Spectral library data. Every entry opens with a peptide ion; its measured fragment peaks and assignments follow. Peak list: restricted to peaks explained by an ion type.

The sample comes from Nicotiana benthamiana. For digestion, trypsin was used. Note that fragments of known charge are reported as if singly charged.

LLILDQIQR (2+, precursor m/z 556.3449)
101.0709   6 imm. Q
175.1189   15 y1
199.1804   79 a2
201.1233   16 internal LD-28
227.1753   61 b2
229.1179   5 internal LD
242.1499   3 internal QI
286.1546   3 y2-17
303.1778   5 y2
340.2596   11 b3
342.2022   2 internal ILD
357.1780   2 internal LDQ
416.2624   4 y3
544.3194   19 y4
659.3469   54 y5
772.4310   88 y6
885.5153   100 y7
998.6000   10 y8
Posterior probability: 99%